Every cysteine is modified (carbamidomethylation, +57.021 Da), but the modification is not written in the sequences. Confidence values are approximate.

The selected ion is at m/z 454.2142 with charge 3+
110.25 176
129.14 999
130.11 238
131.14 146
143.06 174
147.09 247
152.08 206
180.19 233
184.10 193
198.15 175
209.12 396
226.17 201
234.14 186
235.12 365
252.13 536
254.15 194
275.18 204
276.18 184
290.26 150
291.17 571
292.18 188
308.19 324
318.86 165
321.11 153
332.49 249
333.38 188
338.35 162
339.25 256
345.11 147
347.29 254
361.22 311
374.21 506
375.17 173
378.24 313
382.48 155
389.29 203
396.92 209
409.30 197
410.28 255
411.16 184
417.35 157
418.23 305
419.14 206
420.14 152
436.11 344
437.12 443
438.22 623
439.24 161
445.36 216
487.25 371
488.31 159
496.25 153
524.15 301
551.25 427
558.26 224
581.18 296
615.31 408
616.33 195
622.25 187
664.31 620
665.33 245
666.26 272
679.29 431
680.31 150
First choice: NHSGGAGTGAIM[Oxidation]GSK
Confidence: near certain, 99%
Calculated monoisotopic mass: 1359.6201 Da
Explained intensity: 27%
Protein: Uncharacterized oxidoreductase YdhV (ydhV, P76192)
Position in protein: 181-195
Protein's organism: Escherichia coli
Measured neutral mass: 1359.621 Da
Peak labels:
147.09 → y1
234.14 → y2
291.17 → y3
438.22 → y4
551.25 → y5
622.25 → y6
679.29 → y7
252.13 → b2
524.15 → b6
581.18 → b7
321.11 → b3-H2O
436.11 → b5-NH3
496.25 → a6
439.24 → y4 iso1
680.31 → y7 iso1

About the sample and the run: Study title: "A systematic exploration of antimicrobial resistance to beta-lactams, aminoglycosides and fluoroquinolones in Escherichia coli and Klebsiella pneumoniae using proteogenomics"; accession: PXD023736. Organism(s): Escherichia coli. Clinical Escherichia coli and Klebsiella pneumoniae isolates were profiled by whole genome sequencing, broth microdilution susceptibility testing and shotgun proteomics to see which antimicrobial resistance proteins can be detected by LC-MS/MS and explain resistance to beta-lactams, aminoglycosides and fluoroquinolones. Protein abundances, including porins, were compared between resistant and susceptible isolates. Recorded for this sample: material: cell pellet; medium: Mueller-Hinton II broth; time: overnight culture. Proteins were cut into peptides with trypsin. Acquisition details: instrument Orbitrap Fusion Lumos, fragmentation HCD. Fragment masses are of low resolution, good to about 0.5 m/z.